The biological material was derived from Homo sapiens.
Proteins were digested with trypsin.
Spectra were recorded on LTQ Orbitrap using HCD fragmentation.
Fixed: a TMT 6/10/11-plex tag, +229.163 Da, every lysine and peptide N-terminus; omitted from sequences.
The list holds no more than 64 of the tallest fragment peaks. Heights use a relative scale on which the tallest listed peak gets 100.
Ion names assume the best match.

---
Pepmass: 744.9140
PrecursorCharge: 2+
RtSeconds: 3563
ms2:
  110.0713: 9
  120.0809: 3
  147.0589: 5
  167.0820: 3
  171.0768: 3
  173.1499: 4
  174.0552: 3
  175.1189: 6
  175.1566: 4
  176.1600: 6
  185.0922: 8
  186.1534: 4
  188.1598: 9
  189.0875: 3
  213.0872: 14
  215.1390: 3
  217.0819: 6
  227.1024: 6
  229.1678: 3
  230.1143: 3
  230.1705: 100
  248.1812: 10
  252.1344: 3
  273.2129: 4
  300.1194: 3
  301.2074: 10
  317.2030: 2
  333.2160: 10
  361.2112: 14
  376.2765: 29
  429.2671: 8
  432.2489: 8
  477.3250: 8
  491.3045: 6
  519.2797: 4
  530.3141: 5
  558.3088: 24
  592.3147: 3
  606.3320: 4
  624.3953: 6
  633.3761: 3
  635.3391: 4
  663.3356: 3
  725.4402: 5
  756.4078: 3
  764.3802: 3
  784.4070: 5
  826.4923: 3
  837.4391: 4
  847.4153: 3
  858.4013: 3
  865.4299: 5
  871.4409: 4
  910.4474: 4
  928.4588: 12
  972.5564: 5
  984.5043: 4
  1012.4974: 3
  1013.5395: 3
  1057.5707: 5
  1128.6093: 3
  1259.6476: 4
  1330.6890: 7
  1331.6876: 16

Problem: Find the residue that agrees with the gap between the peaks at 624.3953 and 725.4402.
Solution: The gap equals 101.0449 and corresponds to threonine (T), which has a residue mass of 101.0477.

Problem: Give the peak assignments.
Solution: 376.2765 is y1 +K, 477.3250 is y2 +T, 624.3953 is y3 +F, 725.4402 is y4 +T, 826.4923 is y5 +T, 1057.5707 is y8 +SGS, 1128.6093 is y9 +A, 361.2112 is b1 +M, 432.2489 is b2 +A, 519.2797 is b3 +S, 663.3356 is b5 +GS, 764.3802 is b6 +T, 865.4299 is b7 +T, 1012.4974 is b8 +F, 847.4153 is b7-H2O, 333.2160 is a1, 635.3391 is a5, 837.4391 is a7, 984.5043 is a8, 120.0809 is imm. F, 230.1705 is cleaved tag

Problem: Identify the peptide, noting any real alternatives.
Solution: MASGSTTFTK
Conf.: firm, 99%

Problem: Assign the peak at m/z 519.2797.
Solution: That's b3 at m/z 519.2797, in other words the first 3 residues (MAS), charge 1+.

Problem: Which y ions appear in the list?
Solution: y1, y2, y3, y4, y5, y8 and y9.

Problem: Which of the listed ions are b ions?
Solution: b1, b2, b3, b5, b6, b7 and b8.